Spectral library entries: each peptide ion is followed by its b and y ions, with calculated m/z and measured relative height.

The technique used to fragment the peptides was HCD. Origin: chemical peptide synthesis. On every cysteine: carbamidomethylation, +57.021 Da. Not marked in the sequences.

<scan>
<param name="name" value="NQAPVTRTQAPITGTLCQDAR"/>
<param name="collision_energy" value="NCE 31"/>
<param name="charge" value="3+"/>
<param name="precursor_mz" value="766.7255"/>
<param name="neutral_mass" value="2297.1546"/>
<mzs>993.015 766.380 243.109 1028.534 314.146 1021.473 246.156 920.425 1231.610 175.119 649.272 1067.559 762.356 863.404 944.489 489.242 825.452 894.955 1134.557 582.810 616.309 411.199 996.522 1302.647 534.283</mzs>
<intensities>100 73 51 42 23 20 18 14 12 12 12 8 6 5 5 4 3 3 3 2 2 2 2 2 2</intensities>
<ion>"y18(2+)" "y14(2+)" "b2" "y19(2+)" "b3" "y9" "y2" "y8" "y11" "y1" "y5" "b10" "y6" "y7" "y17(2+)" "y4" "b16(2+)" "y16(2+)" "y10" "b11(2+)" "y11(2+)" "b4" "b9" "y12" "b10(2+)"</ion>
</scan>

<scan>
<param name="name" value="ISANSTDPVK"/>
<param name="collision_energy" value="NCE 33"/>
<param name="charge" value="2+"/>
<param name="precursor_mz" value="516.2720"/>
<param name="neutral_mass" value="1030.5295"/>
<mzs>918.453 831.421 343.234 147.113 201.123 760.384 646.341 559.309 458.261 786.363 386.203</mzs>
<intensities>100 70 53 41 35 31 30 10 8 7 6</intensities>
<ion>"y9" "y8" "y3" "y1" "b2" "y7" "y6" "y5" "y4" "b8" "b4"</ion>
</scan>

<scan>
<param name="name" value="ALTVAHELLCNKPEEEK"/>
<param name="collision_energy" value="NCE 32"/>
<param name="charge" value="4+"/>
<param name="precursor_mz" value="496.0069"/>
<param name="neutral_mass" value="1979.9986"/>
<mzs>631.293 599.633 798.888 532.928 185.128 509.249 763.369 276.155 694.840 565.951 147.113 573.777 517.235 630.319 1033.462 873.431 637.328 759.388 405.198 316.150 437.219 380.198 1146.546 848.422 534.241 1259.630 286.176 1388.673 569.291 898.946 612.305 675.864 722.383 853.433</mzs>
<intensities>100 88 55 53 42 34 34 30 28 22 19 14 14 14 12 11 9 9 9 8 7 6 6 6 5 5 5 4 2 2 2 1 1 1</intensities>
<ion>"y5" "y15(3+)" "y13(2+)" "y13(3+)" "b2" "y12(3+)" "y12(2+)" "y2" "y11(2+)" "y14(3+)" "y1" "y9(2+)" "y8(2+)" "y10(2+)" "y8" "y7" "y16(3+)" "y6" "y3" "y5(2+)" "y7(2+)" "y6(2+)" "y9" "y14(2+)" "y4" "y10" "b3" "y11" "b15(3+)" "y15(2+)" "b16(3+)" "b12(2+)" "b7" "b15(2+)"</ion>
</scan>